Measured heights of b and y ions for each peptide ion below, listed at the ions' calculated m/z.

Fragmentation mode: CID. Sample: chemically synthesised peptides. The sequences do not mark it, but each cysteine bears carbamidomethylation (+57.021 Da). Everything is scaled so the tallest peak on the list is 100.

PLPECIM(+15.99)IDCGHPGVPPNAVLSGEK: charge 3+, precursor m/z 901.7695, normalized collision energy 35
Masse 506.277 Int. 5 = y10²⁺
Masse 632.848 Int. 9 = y13²⁺
Masse 720.309 Int. 9 = b12²⁺
Masse 809.904 Int. 27 = y16²⁺
Masse 846.881 Int. 18 = b15²⁺
Masse 857.390 Int. 5 = b7
Masse 867.417 Int. 14 = y17²⁺
Masse 923.959 Int. 9 = y18²⁺
Masse 997.477 Int. 14 = y19²⁺
Masse 1011.547 Int. 32 = y10
Masse 1054.019 Int. 9 = y20²⁺
Masse 1085.501 Int. 9 = b9
Masse 1134.035 Int. 18 = y21²⁺
Masse 1214.577 Int. 9 = b23²⁺
Masse 1247.082 Int. 100 = y23²⁺
Masse 1264.690 Int. 18 = y13

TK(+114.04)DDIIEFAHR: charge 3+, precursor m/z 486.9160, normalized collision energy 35
Masse 156.593 Int. 2 = y2²⁺
Masse 175.119 Int. 11 = y1
Masse 192.111 Int. 1 = y3²⁺
Masse 230.114 Int. 2 = b3²⁺
Masse 265.645 Int. 18 = y4²⁺
Masse 287.627 Int. 2 = b4²⁺
Masse 312.178 Int. 23 = y2
Masse 330.167 Int. 23 = y5²⁺
Masse 344.193 Int. 11 = b2
Masse 383.215 Int. 45 = y3
Masse 386.709 Int. 32 = y6²⁺
Masse 400.711 Int. 10 = b6²⁺
Masse 443.251 Int. 19 = y7²⁺
Masse 459.220 Int. 14 = b3
Masse 465.232 Int. 22 = b7²⁺
Masse 500.764 Int. 5 = y8²⁺
Masse 530.283 Int. 100 = y4
Masse 538.767 Int. 4 = b8²⁺
Masse 558.278 Int. 31 = y9²⁺
Masse 574.247 Int. 13 = b4
Masse 642.815 Int. 15 = b10²⁺
Masse 659.326 Int. 93 = y5
Masse 679.347 Int. 13 = y10²⁺
Masse 687.331 Int. 98 = b5
Masse 772.410 Int. 7 = y6
Masse 800.415 Int. 29 = b6
Masse 929.457 Int. 17 = b7
Masse 1147.563 Int. 1 = b9

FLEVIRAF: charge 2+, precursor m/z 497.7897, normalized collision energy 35
Masse 166.086 Int. 4 = y1
Masse 237.123 Int. 5 = y2
Masse 261.160 Int. 45 = b2
Masse 367.713 Int. 2 = y6²⁺
Masse 379.732 Int. 3 = b6²⁺
Masse 390.202 Int. 24 = b3
Masse 393.224 Int. 21 = y3
Masse 415.250 Int. 8 = b7²⁺
Masse 424.255 Int. 3 = y7²⁺
Masse 489.271 Int. 28 = b4
Masse 506.309 Int. 36 = y4
Masse 602.355 Int. 9 = b5
Masse 605.377 Int. 33 = y5
Masse 734.420 Int. 100 = y6
Masse 758.456 Int. 9 = b6
Masse 829.493 Int. 7 = b7
Masse 847.504 Int. 2 = y7

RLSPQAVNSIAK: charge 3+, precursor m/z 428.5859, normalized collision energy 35
Masse 147.113 Int. 10 = y1
Masse 218.150 Int. 12 = y2
Masse 227.642 Int. 6 = b4²⁺
Masse 266.658 Int. 6 = y5²⁺
Masse 270.192 Int. 12 = b2
Masse 291.672 Int. 100 = b5²⁺
Masse 316.192 Int. 35 = y6²⁺
Masse 327.190 Int. 69 = b6²⁺
Masse 331.234 Int. 6 = y3
Masse 351.711 Int. 20 = y7²⁺
Masse 357.224 Int. 33 = b3
Masse 376.724 Int. 47 = b7²⁺
Masse 418.266 Int. 14 = y4
Masse 433.746 Int. 4 = b8²⁺
Masse 454.277 Int. 10 = b4
Masse 464.267 Int. 8 = y9²⁺
Masse 477.262 Int. 6 = b9²⁺
Masse 507.783 Int. 4 = y10²⁺
Masse 532.309 Int. 71 = y5
Masse 533.804 Int. 29 = b10²⁺
Masse 569.322 Int. 47 = b11²⁺
Masse 582.336 Int. 35 = b5
Masse 631.377 Int. 53 = y6
Masse 653.373 Int. 35 = b6
Masse 702.414 Int. 84 = y7

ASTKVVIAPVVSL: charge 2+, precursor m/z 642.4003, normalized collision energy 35
Masse 219.134 Int. 9 = y2
Masse 318.202 Int. 8 = y3
Masse 388.219 Int. 2 = b4
Masse 434.269 Int. 7 = b9²⁺
Masse 483.803 Int. 21 = b10²⁺
Masse 487.287 Int. 4 = b5
Masse 512.842 Int. 3 = y10²⁺
Masse 514.324 Int. 63 = y5
Masse 533.337 Int. 35 = b11²⁺
Masse 563.366 Int. 6 = y11²⁺
Masse 576.853 Int. 32 = b12²⁺
Masse 585.361 Int. 86 = y6
Masse 586.356 Int. 41 = b6
Masse 606.882 Int. 5 = y12²⁺
Masse 698.445 Int. 14 = y7
Masse 699.440 Int. 100 = b7
Masse 770.477 Int. 68 = b8
Masse 797.513 Int. 3 = y8
Masse 867.530 Int. 2 = b9
Masse 896.582 Int. 3 = y9
Masse 966.598 Int. 33 = b10
Masse 1065.667 Int. 33 = b11

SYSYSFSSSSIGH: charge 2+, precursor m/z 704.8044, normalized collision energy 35
Masse 213.098 Int. 5 = y2
Masse 251.103 Int. 6 = b2
Masse 326.182 Int. 6 = y3
Masse 337.659 Int. 1 = y7²⁺
Masse 338.135 Int. 13 = b3
Masse 411.193 Int. 2 = y8²⁺
Masse 413.214 Int. 16 = y4
Masse 500.246 Int. 28 = y5
Masse 501.198 Int. 21 = b4
Masse 536.241 Int. 15 = y10²⁺
Masse 579.757 Int. 9 = y11²⁺
Masse 587.278 Int. 36 = y6
Masse 588.230 Int. 19 = b5
Masse 661.288 Int. 23 = y12²⁺
Masse 674.310 Int. 88 = y7
Masse 735.298 Int. 10 = b6
Masse 821.379 Int. 50 = y8
Masse 822.330 Int. 28 = b7
Masse 908.411 Int. 100 = y9
Masse 909.362 Int. 45 = b8
Masse 996.395 Int. 8 = b9
Masse 1071.474 Int. 35 = y10
Masse 1083.427 Int. 2 = b10
Masse 1158.506 Int. 12 = y11
Masse 1196.511 Int. 5 = b11
Masse 1253.532 Int. 2 = b12

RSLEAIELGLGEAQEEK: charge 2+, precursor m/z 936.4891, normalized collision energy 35
Masse 276.155 Int. 7 = y2
Masse 357.224 Int. 6 = b3
Masse 405.198 Int. 6 = y3
Masse 452.225 Int. 2 = y8²⁺
Masse 480.735 Int. 1 = y9²⁺
Masse 485.272 Int. 2 = b9²⁺
Masse 486.267 Int. 32 = b4
Masse 533.257 Int. 8 = y4
Masse 537.277 Int. 1 = y10²⁺
Masse 541.814 Int. 1 = b10²⁺
Masse 557.304 Int. 19 = b5
Masse 570.325 Int. 4 = b11²⁺
Masse 601.799 Int. 2 = y11²⁺
Masse 604.294 Int. 46 = y5
Masse 634.846 Int. 4 = b12²⁺
Masse 670.388 Int. 66 = b6
Masse 693.859 Int. 1 = y13²⁺
Masse 733.336 Int. 12 = y6
Masse 734.394 Int. 5 = b14²⁺
Masse 758.380 Int. 2 = y14²⁺
Masse 790.358 Int. 66 = y7
Masse 798.915 Int. 10 = b15²⁺
Masse 799.431 Int. 100 = b7
Masse 814.923 Int. 5 = y15²⁺
Masse 863.436 Int. 7 = b16²⁺
Masse 903.442 Int. 18 = y8
Masse 912.515 Int. 84 = b8
Masse 960.463 Int. 57 = y9
Masse 969.536 Int. 32 = b9
Masse 1073.547 Int. 54 = y10
Masse 1082.620 Int. 80 = b10
Masse 1139.642 Int. 16 = b11
Masse 1202.590 Int. 33 = y11
Masse 1268.684 Int. 80 = b12
Masse 1315.674 Int. 9 = y12
Masse 1339.722 Int. 44 = b13
Masse 1386.711 Int. 23 = y13
Masse 1467.780 Int. 33 = b14
Masse 1515.754 Int. 3 = y14
Masse 1596.823 Int. 40 = b15
Masse 1628.838 Int. 2 = y15
Masse 1725.865 Int. 18 = b16

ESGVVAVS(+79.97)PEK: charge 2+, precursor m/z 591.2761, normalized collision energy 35
Masse 217.082 Int. 4 = b2
Masse 274.103 Int. 2 = b3
Masse 276.155 Int. 3 = y2
Masse 320.141 Int. 1 = y5²⁺
Masse 355.660 Int. 43 = y6²⁺
Masse 373.172 Int. 22 = b4
Masse 405.194 Int. 2 = y7²⁺
Masse 454.728 Int. 53 = y8²⁺
Masse 472.240 Int. 16 = b5
Masse 483.239 Int. 31 = y9²⁺
Masse 526.755 Int. 56 = y10²⁺
Masse 540.207 Int. 82 = y4
Masse 543.277 Int. 81 = b6
Masse 639.275 Int. 33 = y5
Masse 642.346 Int. 16 = b7
Masse 710.312 Int. 100 = y6
Masse 809.344 Int. 93 = b8
Masse 908.449 Int. 3 = y8
Masse 965.470 Int. 63 = y9
Masse 1035.439 Int. 15 = b10
Masse 1052.502 Int. 44 = y10

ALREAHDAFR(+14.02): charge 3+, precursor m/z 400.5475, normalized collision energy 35
Masse 185.128 Int. 2 = b2
Masse 189.135 Int. 7 = y1
Masse 330.167 Int. 23 = y5²⁺
Masse 336.203 Int. 13 = y2
Masse 339.688 Int. 86 = b6²⁺
Masse 341.230 Int. 6 = b3
Masse 365.685 Int. 63 = y6²⁺
Masse 407.240 Int. 35 = y3
Masse 430.206 Int. 2 = y7²⁺
Masse 432.720 Int. 11 = b8²⁺
Masse 470.272 Int. 43 = b4
Masse 506.254 Int. 3 = b9²⁺
Masse 508.257 Int. 14 = y8²⁺
Masse 522.267 Int. 100 = y4
Masse 541.309 Int. 23 = b5
Masse 564.799 Int. 3 = y9²⁺
Masse 659.326 Int. 2 = y5
Masse 678.368 Int. 2 = b6

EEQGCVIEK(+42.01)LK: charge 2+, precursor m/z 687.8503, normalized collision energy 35
Masse 259.092 Int. 2 = b2
Masse 260.197 Int. 11 = y2
Masse 386.252 Int. 2 = y6²⁺
Masse 387.151 Int. 3 = b3
Masse 430.302 Int. 20 = y3
Masse 444.173 Int. 3 = b4
Masse 494.778 Int. 10 = y8²⁺
Masse 558.255 Int. 4 = b9²⁺
Masse 559.345 Int. 100 = y4
Masse 604.203 Int. 3 = b5
Masse 614.798 Int. 3 = b10²⁺
Masse 623.329 Int. 7 = y10²⁺
Masse 672.429 Int. 63 = y5
Masse 703.272 Int. 4 = b6
Masse 771.497 Int. 33 = y6
Masse 816.356 Int. 10 = b7
Masse 931.528 Int. 10 = y7
Masse 945.398 Int. 4 = b8
Masse 988.550 Int. 34 = y8
Masse 1115.504 Int. 6 = b9
Masse 1116.608 Int. 6 = y9
Masse 1228.588 Int. 11 = b10
Masse 1245.651 Int. 1 = y10

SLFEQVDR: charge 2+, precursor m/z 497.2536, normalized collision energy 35
Masse 175.119 Int. 3 = y1
Masse 201.123 Int. 25 = b2
Masse 290.146 Int. 11 = y2
Masse 348.192 Int. 11 = b3
Masse 389.214 Int. 14 = y3
Masse 397.196 Int. 77 = y6²⁺
Masse 453.738 Int. 3 = y7²⁺
Masse 477.234 Int. 9 = b4
Masse 517.273 Int. 24 = y4
Masse 605.293 Int. 5 = b5
Masse 646.315 Int. 37 = y5
Masse 704.361 Int. 6 = b6
Masse 793.384 Int. 100 = y6
Masse 819.388 Int. 4 = b7